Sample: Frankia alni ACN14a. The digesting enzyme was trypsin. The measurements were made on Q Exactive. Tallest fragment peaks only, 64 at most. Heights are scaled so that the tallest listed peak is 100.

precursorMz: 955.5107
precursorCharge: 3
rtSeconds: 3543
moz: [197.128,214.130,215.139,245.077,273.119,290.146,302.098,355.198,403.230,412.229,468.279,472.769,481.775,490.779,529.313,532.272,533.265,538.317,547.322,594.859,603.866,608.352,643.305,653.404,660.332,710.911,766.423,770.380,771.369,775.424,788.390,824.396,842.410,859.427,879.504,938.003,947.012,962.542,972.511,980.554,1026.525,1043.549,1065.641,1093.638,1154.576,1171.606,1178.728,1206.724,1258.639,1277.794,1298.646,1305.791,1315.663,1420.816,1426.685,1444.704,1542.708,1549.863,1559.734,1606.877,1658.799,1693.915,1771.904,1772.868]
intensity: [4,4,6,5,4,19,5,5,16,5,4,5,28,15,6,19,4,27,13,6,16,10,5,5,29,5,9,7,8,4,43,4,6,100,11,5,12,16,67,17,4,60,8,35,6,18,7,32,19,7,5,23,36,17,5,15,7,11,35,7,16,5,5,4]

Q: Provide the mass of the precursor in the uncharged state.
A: It is 2863.510 Da, since (m/z − 1.00728) × 3 gives that value.

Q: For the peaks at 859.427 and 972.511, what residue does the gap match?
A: Gap 113.084: leucine or isoleucine (L/I), residue mass 113.084.

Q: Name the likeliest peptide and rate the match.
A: GRPTPVGTLTLLVDEGSQALAQQEIDR [99%]

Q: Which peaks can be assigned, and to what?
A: y7 = 859.427; y8 = 972.511; y9 = 1043.549; y6 = 788.390; y12 = 1315.663; b11 = 1093.638; y14 = 1559.734; b12 = 1206.724; y5 = 660.332; b10-H2O^2 = 481.775; b11-H2O^2 = 538.317; b13 = 1305.791; y4 = 532.272; y11 = 1258.639; y2 = 290.146; y10 = 1171.606; b14 = 1420.816; b10 = 980.554; b10-H2O = 962.542; y15 = 1658.799; y3 = 403.230; b12^2 = 603.866; y13 = 1444.704; b10^2 = 490.779; b11^2 = 547.322; b19^2 = 947.012; b9 = 879.504; b15 = 1549.863; b6 = 608.352; b8 = 766.423; y6-NH3 = 771.369; a11 = 1065.641; a13 = 1277.794; y6-H2O = 770.380; b16 = 1606.877; y14-NH3 = 1542.708; a12 = 1178.728; y10-NH3 = 1154.576; internal TL = 215.139; b12-H2O^2 = 594.859; y12-NH3 = 1298.646; internal DEG = 302.098; y13-H2O = 1426.685; y5-NH3 = 643.305; b14^2 = 710.911; internal TPVG = 355.198; b4 = 412.229; b19-H2O^2 = 938.003; internal DE = 245.077; b13^2 = 653.404; b17 = 1693.915; b2 = 214.130; y2-NH3 = 273.119; internal PV = 197.128; y9-NH3 = 1026.525; internal PVGTL = 468.279

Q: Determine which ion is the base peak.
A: The peak at m/z 859.427 belongs to y7, i.e. the last 7 residues (AQQEIDR), charge 1+.